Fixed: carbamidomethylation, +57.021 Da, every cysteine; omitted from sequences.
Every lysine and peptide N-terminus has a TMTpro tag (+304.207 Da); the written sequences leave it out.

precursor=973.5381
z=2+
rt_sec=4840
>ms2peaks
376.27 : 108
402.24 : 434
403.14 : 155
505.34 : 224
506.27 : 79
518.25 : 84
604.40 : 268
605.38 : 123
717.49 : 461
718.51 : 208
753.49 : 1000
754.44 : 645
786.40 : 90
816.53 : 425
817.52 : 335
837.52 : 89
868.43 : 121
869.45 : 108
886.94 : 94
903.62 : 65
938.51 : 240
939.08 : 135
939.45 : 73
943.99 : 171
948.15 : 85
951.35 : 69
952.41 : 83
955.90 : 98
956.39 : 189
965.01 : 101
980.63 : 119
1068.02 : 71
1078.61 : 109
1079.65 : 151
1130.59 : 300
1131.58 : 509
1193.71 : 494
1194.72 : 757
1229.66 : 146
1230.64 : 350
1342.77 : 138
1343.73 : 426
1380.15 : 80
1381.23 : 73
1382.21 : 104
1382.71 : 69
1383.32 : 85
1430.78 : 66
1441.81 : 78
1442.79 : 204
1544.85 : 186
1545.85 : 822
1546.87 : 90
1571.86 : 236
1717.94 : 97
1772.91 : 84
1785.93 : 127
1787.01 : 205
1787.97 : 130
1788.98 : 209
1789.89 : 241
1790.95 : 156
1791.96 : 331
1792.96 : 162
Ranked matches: {"AEVLVYVDHVDGAVR": "near certain"}
PTMs: only the fixed ones
Bond coverage: 8 of 14
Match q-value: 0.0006
Source protein: Electron transfer flavoprotein, alpha subunit (KY5_0896c, A0A291Q368)
Location: 2-16
Measured neutral mass: 1945.062 Da
Annotated peaks: 376.27 is b1; 402.24 is y4; 403.14 is y4 iso1; 505.34 is b2; 506.27 is b2 iso1; 604.40 is b3; 605.38 is b3 iso1; 717.49 is b4; 718.51 is b4 iso1; 753.49 is y7; 816.53 is b5; 868.43 is y8; 1078.61 is b7; 1130.59 is y10; 1193.71 is b8; 1229.66 is y11; 1342.77 is y12; 1441.81 is y13; 1544.85 is b11

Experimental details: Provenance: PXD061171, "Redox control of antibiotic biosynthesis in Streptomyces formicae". The sample derives from Streptomyces formicae. Sample conditions: material: whole-cell biomass; medium: SFM agar; time: 5 days growth. The proteins underwent trypsin digestion. MS2 spectra: CID, acquired on Orbitrap Eclipse. Fragment m/z values are accurate only to about 0.5.